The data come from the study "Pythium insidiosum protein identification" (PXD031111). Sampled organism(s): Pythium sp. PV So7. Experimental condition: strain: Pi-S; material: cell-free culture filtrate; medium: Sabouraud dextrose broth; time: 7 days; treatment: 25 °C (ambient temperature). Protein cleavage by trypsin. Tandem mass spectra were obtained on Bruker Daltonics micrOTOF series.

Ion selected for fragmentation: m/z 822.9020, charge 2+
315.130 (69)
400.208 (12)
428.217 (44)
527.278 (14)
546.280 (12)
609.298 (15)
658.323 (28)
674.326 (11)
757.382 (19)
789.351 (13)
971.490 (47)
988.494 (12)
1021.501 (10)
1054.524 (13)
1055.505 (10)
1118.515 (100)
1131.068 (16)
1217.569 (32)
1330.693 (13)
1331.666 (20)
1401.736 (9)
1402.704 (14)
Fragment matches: 658.323 -> y5+ | 757.382 -> y6+ +V | 971.490 -> y8+ +DV | 1118.515 -> y9+ +M(ox) | 1217.569 -> y10+ +V | 609.298 -> y10++ | 1330.693 -> y11+ +L | 315.130 -> b3+ +(cam)-DAA | 428.217 -> b4+ +L | 527.278 -> b5+ +V | 674.326 -> b6+ +M(ox) | 789.351 -> b7+ +D | 1054.524 -> y9-CH4SO+
Hits:
  (cam)-DAALVM(ox)DVVNSFYK (moderate, 75%)